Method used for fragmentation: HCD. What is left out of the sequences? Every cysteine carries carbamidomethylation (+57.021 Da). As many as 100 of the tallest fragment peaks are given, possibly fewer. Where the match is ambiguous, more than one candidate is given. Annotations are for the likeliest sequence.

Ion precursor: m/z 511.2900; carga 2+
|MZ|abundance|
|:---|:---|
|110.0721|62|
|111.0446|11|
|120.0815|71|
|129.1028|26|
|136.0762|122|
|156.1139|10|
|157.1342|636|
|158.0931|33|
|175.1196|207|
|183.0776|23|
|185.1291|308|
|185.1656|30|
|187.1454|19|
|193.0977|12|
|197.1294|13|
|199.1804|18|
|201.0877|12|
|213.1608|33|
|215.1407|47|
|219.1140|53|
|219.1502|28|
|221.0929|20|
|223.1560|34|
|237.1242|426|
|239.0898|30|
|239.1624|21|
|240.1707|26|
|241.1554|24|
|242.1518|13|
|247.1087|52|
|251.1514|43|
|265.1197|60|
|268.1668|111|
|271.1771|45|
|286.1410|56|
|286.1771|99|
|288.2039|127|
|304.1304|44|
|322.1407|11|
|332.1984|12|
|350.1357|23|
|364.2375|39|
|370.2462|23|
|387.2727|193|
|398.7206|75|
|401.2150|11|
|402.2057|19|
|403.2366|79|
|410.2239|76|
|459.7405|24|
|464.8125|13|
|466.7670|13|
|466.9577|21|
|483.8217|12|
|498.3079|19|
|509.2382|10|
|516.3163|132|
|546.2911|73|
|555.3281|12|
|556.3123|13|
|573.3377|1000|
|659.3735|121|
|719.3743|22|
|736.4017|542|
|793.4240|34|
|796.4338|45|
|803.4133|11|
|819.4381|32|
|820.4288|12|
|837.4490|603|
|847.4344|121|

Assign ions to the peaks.
y5: 573.3377
a2: 157.1342
y7: 837.4490
y6: 736.4017
int. TY-28: 237.1242
b2: 185.1291
y1: 175.1196
y3: 387.2727
y4: 516.3163
y2: 288.2039
imm Y: 136.0762
b3-18: 268.1668
b3: 286.1771
y7-18^2: 410.2239
int. TY: 265.1197
int. GEV: 286.1410
int. TY-18: 247.1087
int. LT: 215.1407
y2-17: 271.1771
int. TYG-18: 304.1304
int. VL: 213.1608
y1-17: 158.0931
y7-18: 819.4381
int. VL-28: 185.1656
int. YGE: 350.1357
y3-17: 370.2462
y6-17: 719.3743
int. YG: 221.0929
y4-18: 498.3079
int. LT-28: 187.1454
int. LT-18: 197.1294
y5-17: 556.3123
y8-18^2: 466.7670
y5-18: 555.3281
y7-17: 820.4288
int. YG-28: 193.0977
int. TYG: 322.1407

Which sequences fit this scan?
1. ALTYGEVLR: firm

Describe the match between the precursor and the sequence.
Theory gives m/z 511.2875; the error is then +4.9 ppm.

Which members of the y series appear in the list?
y1, y2, y3, y4, y5, y6 and y7.

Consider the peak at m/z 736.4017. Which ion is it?
m/z 736.4017 is y6: the last 6 residues (YGEVLR), charge 1+.

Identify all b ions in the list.
b2 and b3.